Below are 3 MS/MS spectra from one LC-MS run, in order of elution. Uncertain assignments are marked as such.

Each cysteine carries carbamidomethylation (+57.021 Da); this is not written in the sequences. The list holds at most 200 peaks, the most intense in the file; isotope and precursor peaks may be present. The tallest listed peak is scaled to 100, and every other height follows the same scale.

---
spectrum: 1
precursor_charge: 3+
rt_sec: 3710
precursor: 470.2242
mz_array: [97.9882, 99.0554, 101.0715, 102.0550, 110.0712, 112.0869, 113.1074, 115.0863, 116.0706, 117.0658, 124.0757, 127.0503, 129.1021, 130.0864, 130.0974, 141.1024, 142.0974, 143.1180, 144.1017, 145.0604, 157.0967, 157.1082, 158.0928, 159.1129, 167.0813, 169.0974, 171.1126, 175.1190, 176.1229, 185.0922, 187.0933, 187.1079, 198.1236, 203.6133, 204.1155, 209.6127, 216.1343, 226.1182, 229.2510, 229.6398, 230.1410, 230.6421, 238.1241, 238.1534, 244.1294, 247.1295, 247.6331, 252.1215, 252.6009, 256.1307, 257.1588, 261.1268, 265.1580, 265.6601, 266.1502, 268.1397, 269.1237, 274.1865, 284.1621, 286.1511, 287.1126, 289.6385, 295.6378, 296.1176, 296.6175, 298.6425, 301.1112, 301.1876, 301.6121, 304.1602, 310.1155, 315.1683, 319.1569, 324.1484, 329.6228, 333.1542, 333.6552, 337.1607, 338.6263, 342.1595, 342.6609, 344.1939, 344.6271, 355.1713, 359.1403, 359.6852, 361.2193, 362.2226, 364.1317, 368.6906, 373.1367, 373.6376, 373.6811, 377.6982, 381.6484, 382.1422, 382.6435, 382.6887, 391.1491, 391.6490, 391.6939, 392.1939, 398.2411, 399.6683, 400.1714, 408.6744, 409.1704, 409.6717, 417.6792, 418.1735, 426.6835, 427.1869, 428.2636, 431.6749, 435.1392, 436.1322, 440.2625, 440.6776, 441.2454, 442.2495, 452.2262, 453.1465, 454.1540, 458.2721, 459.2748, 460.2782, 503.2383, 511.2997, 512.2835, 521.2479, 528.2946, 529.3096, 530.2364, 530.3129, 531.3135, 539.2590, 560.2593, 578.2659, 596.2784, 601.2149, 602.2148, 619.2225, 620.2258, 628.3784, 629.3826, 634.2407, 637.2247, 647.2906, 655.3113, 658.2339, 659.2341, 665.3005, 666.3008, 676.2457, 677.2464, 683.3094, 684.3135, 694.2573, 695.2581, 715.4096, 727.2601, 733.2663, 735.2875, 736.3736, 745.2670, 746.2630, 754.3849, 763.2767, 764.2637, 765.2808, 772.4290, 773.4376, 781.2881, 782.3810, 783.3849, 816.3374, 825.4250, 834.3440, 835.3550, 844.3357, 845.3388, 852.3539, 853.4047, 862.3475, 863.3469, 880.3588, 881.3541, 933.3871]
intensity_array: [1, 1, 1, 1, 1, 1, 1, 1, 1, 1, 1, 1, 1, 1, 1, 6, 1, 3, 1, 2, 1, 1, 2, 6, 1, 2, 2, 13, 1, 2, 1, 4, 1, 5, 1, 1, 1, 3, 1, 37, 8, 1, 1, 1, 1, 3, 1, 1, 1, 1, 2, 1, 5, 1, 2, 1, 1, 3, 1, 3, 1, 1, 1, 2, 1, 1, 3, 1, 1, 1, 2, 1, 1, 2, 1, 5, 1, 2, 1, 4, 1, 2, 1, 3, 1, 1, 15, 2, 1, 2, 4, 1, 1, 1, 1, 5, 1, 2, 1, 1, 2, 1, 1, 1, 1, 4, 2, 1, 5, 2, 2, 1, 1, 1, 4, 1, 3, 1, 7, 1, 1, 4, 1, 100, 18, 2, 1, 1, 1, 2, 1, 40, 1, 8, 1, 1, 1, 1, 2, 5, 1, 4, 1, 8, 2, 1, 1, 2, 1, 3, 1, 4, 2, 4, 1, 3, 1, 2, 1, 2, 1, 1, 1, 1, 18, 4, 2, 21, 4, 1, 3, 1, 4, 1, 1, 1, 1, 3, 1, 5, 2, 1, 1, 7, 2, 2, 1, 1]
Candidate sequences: {"ERS(ph)PSGSVAPSVR": "99%"}
Calculated mass: 1407.6508 Da
Precursor error: +0.0 ppm
Matched intensity: 76%
Precursor neutral mass: 1407.651 Da
Residues the ladder does not order: E1-R2, P4-S5
Assignments:
102.0550: a1
112.0869: immonium R-NH3
117.0658: int(SG-CO)
127.0503: int(SG-H2O)
141.1024: int(AP-CO)
143.1180: int(VA-CO)
145.0604: int(SG)
157.0967: int(PS-CO)
157.1082: y1-H2O
158.0928: y1-NH3
159.1129: int(SV-CO)
167.0813: int(PS-H2O)
169.0974: int(AP)
171.1126: int(VA)
175.1190: y1
176.1229: y1 isotope
185.0922: int(PS)
187.1079: int(SV)
226.1182: int(GSV-H2O)
229.6398: y4 2+
230.1410: y4 2+ isotope
230.6421: y4 2+ 2nd isotope
244.1294: int(GSV)
256.1307: int(APS)
257.1588: y2-NH3
265.1580: y5 2+
265.6601: y5 2+ isotope
266.1502: int(PSV-H2O)
268.1397: b2-H2O
269.1237: b2-NH3
274.1865: y2
284.1621: int(PSV)
286.1511: b2
298.6425: b6-H3PO4 2+
310.1155: b5-H2O 2+
315.1683: int(GSVA)
338.6263: b6-H2O 2+
342.1595: b7-H3PO4 2+
342.6609: b7-H3PO4 2+ isotope
344.1939: y3-NH3
355.1713: b3-H3PO4
361.2193: y3
362.2226: y3 isotope
382.1422: b7-H2O 2+
382.6435: b7-H2O 2+ isotope
391.1491: b7 2+
391.6490: b7 2+ isotope
391.6939: b8-H3PO4 2+
392.1939: b8-H3PO4 2+ isotope
431.6749: b8-H2O 2+
435.1392: b3-H2O
440.2625: y4-H2O
440.6776: b8 2+
441.2454: y4-NH3
442.2495: y4-NH3 isotope
452.2262: b4-H3PO4
453.1465: b3
454.1540: b3 isotope
458.2721: y4
459.2748: y4 isotope
460.2782: y4 2nd isotope
511.2997: y5-H2O
512.2835: y5-NH3
529.3096: y5
530.3129: y5 isotope
531.3135: y5 2nd isotope
539.2590: b5-H3PO4
596.2784: b6-H3PO4
619.2225: b5-H2O
620.2258: b5-H2O isotope
628.3784: y6
629.3826: y6 isotope
676.2457: b6-H2O
677.2464: b6-H2O isotope
683.3094: b7-H3PO4
684.3135: b7-H3PO4 isotope
694.2573: b6
695.2581: b6 isotope
715.4096: y7
763.2767: b7-H2O
764.2637: b7-NH3
772.4290: y8
773.4376: y8 isotope
781.2881: b7
782.3810: b8-H3PO4
783.3849: b8-H3PO4 isotope
862.3475: b8-H2O
863.3469: b8-H2O isotope
880.3588: b8
933.3871: b9-H2O

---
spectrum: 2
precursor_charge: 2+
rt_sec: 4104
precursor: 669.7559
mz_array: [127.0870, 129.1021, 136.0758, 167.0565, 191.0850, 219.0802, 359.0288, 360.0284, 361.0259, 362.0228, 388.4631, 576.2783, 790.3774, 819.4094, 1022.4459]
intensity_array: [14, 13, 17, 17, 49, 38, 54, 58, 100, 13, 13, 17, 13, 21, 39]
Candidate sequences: {"M(ox)AYS(ph)DVEGASGR": "90%"}
Calculated mass: 1337.4959 Da
Precursor error: +1.0 ppm
Matched intensity: 36%
Precursor neutral mass: 1337.497 Da
Residues the ladder does not order: M1-A2, Y3-S4, D5-V6, E7-R12
Assignments:
136.0758: immonium Y
191.0850: a2
219.0802: b2
576.2783: y6
790.3774: y8
1022.4459: y10-H3PO4

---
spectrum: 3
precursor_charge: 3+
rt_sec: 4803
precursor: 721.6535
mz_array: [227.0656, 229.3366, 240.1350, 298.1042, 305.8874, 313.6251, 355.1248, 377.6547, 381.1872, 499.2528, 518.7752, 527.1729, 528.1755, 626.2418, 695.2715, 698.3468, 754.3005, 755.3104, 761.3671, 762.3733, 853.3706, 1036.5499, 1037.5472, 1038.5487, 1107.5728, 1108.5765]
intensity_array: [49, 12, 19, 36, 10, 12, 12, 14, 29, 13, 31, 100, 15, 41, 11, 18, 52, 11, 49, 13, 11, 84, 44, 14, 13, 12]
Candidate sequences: {"IY(ph)YKIEHNCTYS(ph)GKVK": "10%", "IY(ph)YKIEHNCT(ph)YSGKVK": "10%", "IYYKIEHNCT(ph)YS(ph)GKVK": "5%", "IYYKIEHNCTY(ph)S(ph)GKVK": "5%", "anything else": "70%"}
The peaks do not settle the modification site.
Precursor neutral mass: 2161.939 Da
Assignments, taking the likeliest candidate:
381.1872: b5 2+
761.3671: b5
762.3733: b5 isotope

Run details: Species: Caenorhabditis elegans. The study asks how C. elegans encodes a learned salt concentration, and seeks neuronal targets of the kinase PKC-1. Neuron-specific proteins were biotinylated by pan-neuronal TurboID and enriched with streptavidin. Total and phosphopeptide profiles were then compared between pkc-1 loss-of-function mutants and worms expressing gain-of-function pkc-1 pan-neuronally, in triplicate. Young adult worms sonicated in PTS buffer; biotinylated proteins enriched on streptavidin agarose; reduced, alkylated, trypsin digested, detergent removed, C18 desalted. Sample details: material: whole animals, neuronal proteins labelled by TurboID; genotype: pkc-1(nj3) loss of function; pan-neuronal TurboID; time: young adult; extract: streptavidin-enriched proteins, phosphopeptides. Digestion protease: trypsin. Instrument and fragmentation method: Q Exactive HF, HCD.